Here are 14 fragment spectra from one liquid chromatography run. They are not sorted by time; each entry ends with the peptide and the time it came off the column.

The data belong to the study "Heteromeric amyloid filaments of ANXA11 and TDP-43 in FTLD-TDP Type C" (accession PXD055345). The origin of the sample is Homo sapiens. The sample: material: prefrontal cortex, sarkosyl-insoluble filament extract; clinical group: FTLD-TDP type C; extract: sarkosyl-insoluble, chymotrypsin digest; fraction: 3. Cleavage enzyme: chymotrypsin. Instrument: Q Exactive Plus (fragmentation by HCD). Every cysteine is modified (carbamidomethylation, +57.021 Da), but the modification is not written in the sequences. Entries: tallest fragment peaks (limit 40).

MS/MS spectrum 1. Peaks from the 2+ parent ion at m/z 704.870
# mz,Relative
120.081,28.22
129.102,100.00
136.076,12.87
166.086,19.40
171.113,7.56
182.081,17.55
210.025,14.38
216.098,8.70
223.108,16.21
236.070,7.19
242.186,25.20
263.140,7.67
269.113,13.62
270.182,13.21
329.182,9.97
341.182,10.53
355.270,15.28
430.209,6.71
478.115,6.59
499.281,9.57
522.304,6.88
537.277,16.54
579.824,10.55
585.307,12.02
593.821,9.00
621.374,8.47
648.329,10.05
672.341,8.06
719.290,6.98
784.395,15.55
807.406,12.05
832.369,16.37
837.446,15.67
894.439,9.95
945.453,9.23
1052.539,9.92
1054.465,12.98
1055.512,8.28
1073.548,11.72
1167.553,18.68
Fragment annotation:
- 166.086: y1 +F
- 223.108: y2 +G
- 807.406: y7
- 894.439: y8 +S
- 1054.465: y9 +C
- 1167.553: y10 +I
- 648.329: y11²⁺ +K
- 242.186: b2 +IK
- 355.270: b3 +I
- 1073.548: b9
- 537.277: b9²⁺
- 593.821: b10²⁺ +I
- 585.307: b5-NH3
- 341.182: internal PDK
- 120.081: immonium F
Peptide: IKICSPDKMIGF (0.99)
Retention time: 85.1 min

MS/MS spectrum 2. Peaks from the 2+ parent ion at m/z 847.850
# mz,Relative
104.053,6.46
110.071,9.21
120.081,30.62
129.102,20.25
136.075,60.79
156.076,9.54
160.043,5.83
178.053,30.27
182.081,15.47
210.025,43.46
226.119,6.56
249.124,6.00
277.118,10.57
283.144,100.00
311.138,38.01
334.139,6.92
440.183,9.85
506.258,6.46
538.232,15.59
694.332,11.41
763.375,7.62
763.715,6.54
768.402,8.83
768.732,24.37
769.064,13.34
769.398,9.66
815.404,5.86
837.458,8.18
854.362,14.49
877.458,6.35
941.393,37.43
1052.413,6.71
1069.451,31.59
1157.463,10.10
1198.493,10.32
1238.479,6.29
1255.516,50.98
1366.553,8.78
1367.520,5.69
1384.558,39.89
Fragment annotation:
- 182.081: y1 +Y
- 538.232: y5
- 694.332: y6 +R
- 854.362: y7 +C
- 941.393: y8 +S
- 1069.451: y9 +Q
- 1198.493: y10 +E
- 1255.516: y11 +G
- 1384.558: y12 +E
- 311.138: b2 +YF
- 440.183: b3 +E
- 1157.463: b9
- 1238.479: y11-NH3
- 1366.553: y12-H2O
- 1367.520: y12-NH3
- 283.144: a2
- 226.119: internal PAG
- 249.124: internal FE-CO
- 277.118: internal FE
- 334.139: internal FEG
- 104.053: immonium M
- 120.081: immonium F
- 136.075: immonium Y
Peptide: YFEGEQSCRPAGMY (0.99)
Retention time: 55.6 min

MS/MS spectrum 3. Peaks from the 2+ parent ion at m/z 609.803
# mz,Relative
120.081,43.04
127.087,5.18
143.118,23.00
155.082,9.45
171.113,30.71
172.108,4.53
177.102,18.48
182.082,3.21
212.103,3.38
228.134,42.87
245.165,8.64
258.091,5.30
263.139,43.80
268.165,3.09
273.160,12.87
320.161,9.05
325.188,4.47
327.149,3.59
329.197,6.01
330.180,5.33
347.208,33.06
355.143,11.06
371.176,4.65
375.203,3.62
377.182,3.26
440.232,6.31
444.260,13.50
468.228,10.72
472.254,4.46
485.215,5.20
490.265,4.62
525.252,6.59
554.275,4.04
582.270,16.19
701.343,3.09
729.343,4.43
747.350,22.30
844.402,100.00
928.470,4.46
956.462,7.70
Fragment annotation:
- 263.139: y2 +PF
- 320.161: y3 +G
- 377.182: y4 +G
- 490.265: y5 +L
- 747.350: y7 +PC
- 844.402: y8 +P
- 171.113: b2 +GL
- 228.134: b3 +G
- 375.203: b4 +F
- 472.254: b5 +P
- 729.343: b7 +PC
- 956.462: b10 +LGG
- 143.118: a2
- 347.208: a4
- 444.260: a5
- 701.343: a7
- 928.470: a10
- 127.087: internal GP-CO
- 155.082: internal GP
- 212.103: internal GGP
- 258.091: internal PC
- 325.188: internal LGGP
- 355.143: internal PPC
- 371.176: internal PCL
- 468.228: internal PPCL
- 485.215: internal PCLGG
- 525.252: internal PPCLG
- 582.270: internal PPCLGG
- 120.081: immonium F
Peptide: GLGFPPCLGGPF (0.99)
Retention time: 98.0 min

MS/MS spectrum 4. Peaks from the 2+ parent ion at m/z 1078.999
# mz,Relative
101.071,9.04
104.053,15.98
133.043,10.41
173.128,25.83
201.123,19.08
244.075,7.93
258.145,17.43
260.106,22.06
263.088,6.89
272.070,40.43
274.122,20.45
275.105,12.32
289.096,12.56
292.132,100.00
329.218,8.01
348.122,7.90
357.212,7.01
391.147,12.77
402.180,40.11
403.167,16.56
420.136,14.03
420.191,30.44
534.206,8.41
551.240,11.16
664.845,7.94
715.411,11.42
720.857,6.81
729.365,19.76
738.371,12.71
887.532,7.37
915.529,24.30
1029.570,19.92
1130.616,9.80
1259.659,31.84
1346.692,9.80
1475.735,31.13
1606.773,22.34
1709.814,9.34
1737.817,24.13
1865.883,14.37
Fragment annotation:
- 292.132: y2 +CL
- 420.191: y3 +Q
- 201.123: b2 +TV
- 258.145: b3 +G
- 357.212: b4 +V
- 715.411: b7 +TTR
- 915.529: b9 +TV
- 1029.570: b10 +N
- 1130.616: b11 +T
- 1259.659: b12 +E
- 1346.692: b13 +S
- 1475.735: b14 +E
- 738.371: b14²⁺
- 1606.773: b15 +M
- 1737.817: b16 +M
- 1865.883: b17 +Q
- 274.122: y2-H2O
- 402.180: y3-H2O
- 403.167: y3-NH3
- 534.206: y4-NH3
- 664.845: b13-H2O²⁺
- 729.365: b14-H2O²⁺
- 173.128: a2
- 329.218: a4
- 887.532: a9
- 1709.814: a16
- 260.106: internal MQ
- 263.088: internal MM
- 289.096: internal QC
- 348.122: internal SEM
- 391.147: internal MMQ
- 420.136: internal MQC
- 101.071: immonium Q
- 104.053: immonium M
- 133.043: immonium C(cam)
Peptide: TVGVTTRTVNTESEMMQCL (0.99)
Retention time: 84.1 min

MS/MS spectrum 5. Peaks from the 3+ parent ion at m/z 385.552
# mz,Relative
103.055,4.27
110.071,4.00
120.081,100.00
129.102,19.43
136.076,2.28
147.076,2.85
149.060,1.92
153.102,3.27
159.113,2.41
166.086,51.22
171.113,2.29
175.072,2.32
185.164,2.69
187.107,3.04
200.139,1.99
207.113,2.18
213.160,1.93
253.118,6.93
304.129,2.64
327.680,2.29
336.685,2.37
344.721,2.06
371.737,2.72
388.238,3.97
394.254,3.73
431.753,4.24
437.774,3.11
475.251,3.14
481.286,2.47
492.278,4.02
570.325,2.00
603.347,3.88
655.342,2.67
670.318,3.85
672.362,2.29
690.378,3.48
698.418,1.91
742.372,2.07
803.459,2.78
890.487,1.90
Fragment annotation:
- 166.086: y1 +F
- 253.118: y2 +S
- 200.139: b2 +KA
- 475.251: b5 +STS
- 603.347: b6 +K
- 698.418: b7-H2O
- 147.076: internal SS-CO
- 159.113: internal VS-CO
- 175.072: internal SS
- 185.164: internal IV-CO
- 187.107: internal VS
- 213.160: internal IV
- 120.081: immonium F
Peptide: KASTSKIVSSF (0.99)
Retention time: 39.3 min

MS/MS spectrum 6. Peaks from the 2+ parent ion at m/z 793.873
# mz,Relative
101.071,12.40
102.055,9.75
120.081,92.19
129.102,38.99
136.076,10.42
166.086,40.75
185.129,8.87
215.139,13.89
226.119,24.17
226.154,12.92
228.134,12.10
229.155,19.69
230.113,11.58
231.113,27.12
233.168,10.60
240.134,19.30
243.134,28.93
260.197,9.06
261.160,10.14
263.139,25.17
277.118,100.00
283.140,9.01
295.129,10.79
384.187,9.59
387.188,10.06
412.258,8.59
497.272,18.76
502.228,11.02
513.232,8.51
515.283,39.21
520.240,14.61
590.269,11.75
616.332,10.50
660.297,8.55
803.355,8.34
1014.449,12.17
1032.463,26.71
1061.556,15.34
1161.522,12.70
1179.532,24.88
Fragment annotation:
- 166.086: y1 +F
- 295.129: y2 +E
- 520.240: b4
- 803.355: b7 +PDA
- 1032.463: b9 +TQ
- 1179.532: b10 +F
- 590.269: b10²⁺
- 277.118: y2-H2O
- 240.134: b2-H2O
- 502.228: b4-H2O
- 1014.449: b9-H2O
- 1161.522: b10-H2O
- 102.055: a1
- 215.139: internal IE-CO
- 230.113: internal TQ
- 243.134: internal IE
- 261.160: internal FI
- 513.232: internal PDATQ
- 660.297: internal PDATQF
- 101.071: immonium Q
- 120.081: immonium F
Peptide: EKFDPDATQFIEF (0.99)
Retention time: 95.5 min

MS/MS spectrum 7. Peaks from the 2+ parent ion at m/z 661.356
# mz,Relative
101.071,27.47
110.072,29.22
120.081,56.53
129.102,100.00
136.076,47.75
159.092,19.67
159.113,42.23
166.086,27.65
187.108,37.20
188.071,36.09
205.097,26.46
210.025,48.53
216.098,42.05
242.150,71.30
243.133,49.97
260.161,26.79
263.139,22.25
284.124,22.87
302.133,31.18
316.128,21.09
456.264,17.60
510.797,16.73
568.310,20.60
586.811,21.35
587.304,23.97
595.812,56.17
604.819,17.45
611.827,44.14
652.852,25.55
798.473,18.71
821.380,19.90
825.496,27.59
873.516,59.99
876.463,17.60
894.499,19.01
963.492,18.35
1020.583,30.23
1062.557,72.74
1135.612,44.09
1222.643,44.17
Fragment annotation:
- 260.161: y2 +QL
- 873.516: y7
- 1020.583: y8 +F
- 510.797: y8²⁺
- 1135.612: y9 +D
- 568.310: y9²⁺
- 1222.643: y10 +S
- 611.827: y10²⁺
- 187.108: b2 +VS
- 302.133: b3 +D
- 821.380: b7
- 1062.557: b9 +IK
- 595.812: b10²⁺ +Q
- 242.150: y2-H2O
- 243.133: y2-NH3
- 284.124: b3-H2O
- 586.811: b10-H2O²⁺
- 587.304: b10-NH3²⁺
- 159.113: a2
- 652.852: precursor-NH3²⁺
- 101.071: immonium Q
- 120.081: immonium F
Peptide: VSDFSERIKQL (0.99)
Retention time: 63.6 min

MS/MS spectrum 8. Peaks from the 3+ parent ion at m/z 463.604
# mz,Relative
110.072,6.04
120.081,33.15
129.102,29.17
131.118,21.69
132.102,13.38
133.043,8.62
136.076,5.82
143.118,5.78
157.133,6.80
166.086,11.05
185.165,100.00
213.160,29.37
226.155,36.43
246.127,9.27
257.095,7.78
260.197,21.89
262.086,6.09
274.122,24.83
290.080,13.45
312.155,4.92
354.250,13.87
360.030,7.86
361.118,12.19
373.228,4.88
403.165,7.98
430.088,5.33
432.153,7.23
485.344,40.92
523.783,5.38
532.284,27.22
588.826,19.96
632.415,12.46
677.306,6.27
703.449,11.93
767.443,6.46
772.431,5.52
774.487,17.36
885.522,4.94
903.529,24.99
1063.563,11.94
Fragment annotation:
- 132.102: y1 +L
- 260.197: y2 +K
- 485.344: y4 +PK
- 632.415: y5 +F
- 703.449: y6 +A
- 774.487: y7 +A
- 903.529: y8 +E
- 1063.563: y9 +C
- 532.284: y9²⁺
- 588.826: y10²⁺ +L
- 213.160: b2 +LV
- 885.522: y8-H2O
- 185.165: a2
- 226.155: internal PK
- 246.127: internal LC-CO
- 262.086: internal CE-CO
- 274.122: internal LC
- 290.080: internal CE
- 354.250: internal PKK
- 361.118: internal CEA
- 403.165: internal LCE
- 432.153: internal CEAA
- 120.081: immonium F
- 133.043: immonium C(cam)
Peptide: LVLCEAAFPKKL (0.99)
Retention time: 82.1 min

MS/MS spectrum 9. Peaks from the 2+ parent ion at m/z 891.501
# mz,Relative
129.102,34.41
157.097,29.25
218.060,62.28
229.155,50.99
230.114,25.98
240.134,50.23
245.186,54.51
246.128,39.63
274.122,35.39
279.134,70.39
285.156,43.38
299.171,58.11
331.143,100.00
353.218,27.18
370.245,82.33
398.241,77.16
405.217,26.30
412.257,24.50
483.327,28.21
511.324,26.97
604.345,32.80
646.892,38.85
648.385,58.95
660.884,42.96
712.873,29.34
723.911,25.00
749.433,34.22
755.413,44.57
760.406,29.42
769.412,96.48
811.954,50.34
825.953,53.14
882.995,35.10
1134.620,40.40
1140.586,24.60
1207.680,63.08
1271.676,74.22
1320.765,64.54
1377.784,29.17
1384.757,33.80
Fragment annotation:
- 245.186: y2 +LL
- 405.217: y3 +C
- 1134.620: y10
- 1271.676: y11 +H
- 1384.757: y12 +I
- 157.097: b2 +VG
- 285.156: b4 +AG
- 398.241: b5 +I
- 511.324: b6 +I
- 648.385: b7 +H
- 749.433: b8 +T
- 1207.680: b12
- 604.345: b12²⁺
- 1320.765: b13 +I
- 660.884: b13²⁺
- 1377.784: b14 +G
- 769.412: b15²⁺ +C
- 825.953: b16²⁺ +L
- 760.406: b15-H2O²⁺
- 129.102: a2
- 370.245: a5
- 483.327: a6
- 882.995: precursor-NH3²⁺
- 218.060: internal GC
- 230.114: internal TQ
- 246.128: internal CL-CO
- 274.122: internal CL
- 299.171: internal QIG
- 331.143: internal IGC
Peptide: VGAGIIHTKTTQIGCLL (0.99)
Retention time: 85.1 min

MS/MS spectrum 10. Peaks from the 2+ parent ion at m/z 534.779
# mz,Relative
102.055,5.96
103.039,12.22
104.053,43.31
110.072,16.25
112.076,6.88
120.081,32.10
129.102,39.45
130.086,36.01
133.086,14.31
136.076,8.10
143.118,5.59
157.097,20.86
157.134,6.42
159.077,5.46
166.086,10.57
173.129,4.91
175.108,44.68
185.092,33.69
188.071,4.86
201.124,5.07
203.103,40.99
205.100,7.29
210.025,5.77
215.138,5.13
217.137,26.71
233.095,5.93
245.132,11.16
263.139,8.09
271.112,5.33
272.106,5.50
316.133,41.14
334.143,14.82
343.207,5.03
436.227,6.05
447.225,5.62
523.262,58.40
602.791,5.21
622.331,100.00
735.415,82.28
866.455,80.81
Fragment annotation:
- 166.086: y1 +F
- 436.227: y3 +RN
- 523.262: y4 +S
- 622.331: y5 +V
- 735.415: y6 +L
- 866.455: y7 +M
- 203.103: b2 +TT
- 334.143: b3 +M
- 447.225: b4 +L
- 185.092: b2-H2O
- 316.133: b3-H2O
- 175.108: a2
- 205.100: internal TM-CO
- 217.137: internal ML-CO
- 233.095: internal TM
- 245.132: internal ML
- 343.207: internal VSR
- 104.053: immonium M
- 120.081: immonium F
Peptide: TTMLVSRNF (0.99)
Retention time: 62.6 min

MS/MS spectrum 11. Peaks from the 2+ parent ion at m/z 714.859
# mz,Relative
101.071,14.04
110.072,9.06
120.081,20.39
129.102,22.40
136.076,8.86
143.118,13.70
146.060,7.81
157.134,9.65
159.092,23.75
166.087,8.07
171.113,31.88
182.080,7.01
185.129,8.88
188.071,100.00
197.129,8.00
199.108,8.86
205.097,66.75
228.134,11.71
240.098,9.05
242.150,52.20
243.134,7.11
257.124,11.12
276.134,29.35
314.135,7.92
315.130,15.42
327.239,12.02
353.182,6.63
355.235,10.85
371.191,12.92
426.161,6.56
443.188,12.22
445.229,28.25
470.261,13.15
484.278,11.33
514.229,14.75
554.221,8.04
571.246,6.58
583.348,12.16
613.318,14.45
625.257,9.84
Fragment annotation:
- 205.097: y1 +W
- 276.134: y2 +A
- 171.113: b2 +GL
- 242.150: b3 +A
- 355.235: b4 +I
- 484.278: b5 +E
- 583.348: b6 +V
- 143.118: a2
- 327.239: a4
- 315.130: internal QGE
- 443.188: internal QGEQ
- 470.261: internal IEVQ
- 101.071: immonium Q
- 159.092: immonium W
Peptide: GLAIEVQGEQQAW (0.99)
Retention time: 91.2 min

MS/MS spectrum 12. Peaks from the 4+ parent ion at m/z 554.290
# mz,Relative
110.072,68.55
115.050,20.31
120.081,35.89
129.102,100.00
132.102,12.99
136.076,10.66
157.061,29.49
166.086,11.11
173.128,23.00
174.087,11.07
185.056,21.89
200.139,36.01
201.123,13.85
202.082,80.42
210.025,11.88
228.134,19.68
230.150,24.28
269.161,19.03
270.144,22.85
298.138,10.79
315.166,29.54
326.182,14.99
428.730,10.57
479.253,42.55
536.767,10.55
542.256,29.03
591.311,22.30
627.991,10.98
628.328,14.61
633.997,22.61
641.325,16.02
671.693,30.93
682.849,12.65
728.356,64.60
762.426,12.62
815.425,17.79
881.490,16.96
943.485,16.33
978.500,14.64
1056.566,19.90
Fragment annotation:
- 132.102: y1 +L
- 269.161: y2 +H
- 326.182: y3 +G
- 542.256: y5 +SE
- 641.325: y6 +V
- 728.356: y7 +S
- 428.730: y8²⁺ +K
- 479.253: y9²⁺ +T
- 536.767: y10²⁺ +D
- 591.311: y16³⁺
- 633.997: y17³⁺ +Q
- 671.693: y18³⁺ +L
- 202.082: b2 +SN
- 315.166: b3 +L
- 185.056: b2-NH3
- 298.138: b3-NH3
- 174.087: a2
- 173.128: internal SL-CO
- 200.139: internal NL-CO
- 201.123: internal SL
- 228.134: internal NL
- 230.150: internal TK
- 110.072: immonium H
Peptide: SNLQIRETSLDTKSVSEGHL (0.99)
Retention time: 63.5 min

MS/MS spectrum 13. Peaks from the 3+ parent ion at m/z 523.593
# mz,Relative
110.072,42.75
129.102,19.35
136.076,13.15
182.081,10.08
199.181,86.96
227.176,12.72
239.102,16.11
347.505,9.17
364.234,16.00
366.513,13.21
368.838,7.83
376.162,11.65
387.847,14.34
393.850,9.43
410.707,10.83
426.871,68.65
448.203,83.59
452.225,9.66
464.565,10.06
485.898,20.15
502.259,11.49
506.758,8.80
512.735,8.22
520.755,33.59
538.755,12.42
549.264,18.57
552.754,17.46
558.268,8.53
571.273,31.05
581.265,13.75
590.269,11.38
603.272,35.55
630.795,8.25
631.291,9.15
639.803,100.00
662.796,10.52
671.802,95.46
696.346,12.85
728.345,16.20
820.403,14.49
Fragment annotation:
- 182.081: y1 +Y
- 239.102: y2 +G
- 376.162: y3 +H
- 603.272: y10²⁺
- 671.802: y11²⁺ +H
- 448.203: y11³⁺
- 728.345: y12²⁺ +I
- 485.898: y12³⁺
- 227.176: b2 +II
- 364.234: b3 +H
- 571.273: y10-CH4SO²⁺
- 639.803: y11-CH4SO²⁺
- 662.796: y11-H2O²⁺
- 696.346: y12-CH4SO²⁺
- 199.181: a2
- 502.259: precursor-CH4SO³⁺
- 110.072: immonium H
- 136.076: immonium Y
Peptide: IIHGRPEKDM(+15.99)HGY (0.99)
Retention time: 13.5 min

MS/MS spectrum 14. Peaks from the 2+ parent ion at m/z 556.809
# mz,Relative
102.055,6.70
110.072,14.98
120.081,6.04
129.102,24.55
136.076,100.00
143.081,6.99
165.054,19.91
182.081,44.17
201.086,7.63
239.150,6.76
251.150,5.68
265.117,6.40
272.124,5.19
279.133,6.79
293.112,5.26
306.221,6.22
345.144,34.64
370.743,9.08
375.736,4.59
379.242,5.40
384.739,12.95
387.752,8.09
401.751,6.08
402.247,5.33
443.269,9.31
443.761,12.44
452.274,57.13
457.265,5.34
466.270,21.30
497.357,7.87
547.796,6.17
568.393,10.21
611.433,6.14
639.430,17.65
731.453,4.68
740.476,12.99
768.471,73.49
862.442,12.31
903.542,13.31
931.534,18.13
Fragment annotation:
- 182.081: y1 +Y
- 345.144: y2 +Y
- 497.357: b4
- 568.393: b5 +A
- 639.430: b6 +A
- 768.471: b7 +E
- 384.739: b7²⁺
- 931.534: b8 +Y
- 466.270: b8²⁺
- 239.150: b2-NH3
- 375.736: b7-H2O²⁺
- 457.265: b8-H2O²⁺
- 611.433: a6
- 740.476: a7
- 903.542: a8
- 143.081: internal AA
- 201.086: internal AE
- 265.117: internal EY-CO
- 272.124: internal AAE
- 293.112: internal EY
- 102.055: immonium E
- 136.076: immonium Y
Peptide: VRKIAAEYY (0.99)
Retention time: 33.5 min